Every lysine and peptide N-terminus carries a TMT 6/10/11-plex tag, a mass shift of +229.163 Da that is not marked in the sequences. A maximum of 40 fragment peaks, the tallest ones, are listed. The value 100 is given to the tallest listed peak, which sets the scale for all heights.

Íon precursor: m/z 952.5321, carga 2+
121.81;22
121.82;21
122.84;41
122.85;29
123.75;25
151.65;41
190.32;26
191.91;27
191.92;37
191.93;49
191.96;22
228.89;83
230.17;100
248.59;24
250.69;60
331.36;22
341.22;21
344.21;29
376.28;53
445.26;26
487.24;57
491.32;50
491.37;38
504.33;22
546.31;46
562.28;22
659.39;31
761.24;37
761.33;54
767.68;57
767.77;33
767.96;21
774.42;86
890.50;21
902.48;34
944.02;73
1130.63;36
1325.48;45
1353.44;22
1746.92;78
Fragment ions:
  230.17 tag ion
  774.42 b5
  944.02 parent-17^2
  376.28 y1
  546.31 b3
  1130.63 y8
  902.48 b6
  659.39 b4
  344.21 b1
  445.26 b2
  504.33 y2
ID: NTTIDQLNEAAQK (99%)
PTMs: only the fixed ones
Chemical formula: C75[13C]8H140N20[15N]2O28
Calculated mass: 1903.0417 Da
Precursor error: +4.2 ppm
Explained intensity: 33%
Bonds covered: 8 of 12
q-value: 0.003
Peptide ends: one end was not made by the enzyme
Residues the ladder does not order: L7-A11

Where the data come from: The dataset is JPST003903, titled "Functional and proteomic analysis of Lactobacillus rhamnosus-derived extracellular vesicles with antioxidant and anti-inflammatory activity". The sample analysed here came from Lacticaseibacillus rhamnosus. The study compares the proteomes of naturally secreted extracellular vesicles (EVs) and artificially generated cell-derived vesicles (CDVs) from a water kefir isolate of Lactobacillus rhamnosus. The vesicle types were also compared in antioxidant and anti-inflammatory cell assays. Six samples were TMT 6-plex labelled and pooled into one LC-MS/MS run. Recorded for this sample: strain: BS-Pro-8 (KCTC 15876BP); material: bacterial vesicles (extracellular vesicles and cell-derived vesicles, pooled); method: TMT 6-plex, nano-LC C18, Orbitrap Exploris 480; tmt channels: extracellular vesicles and cell-derived vesicles. Proteolysis was carried out with trypsin. The fragments were produced by HCD.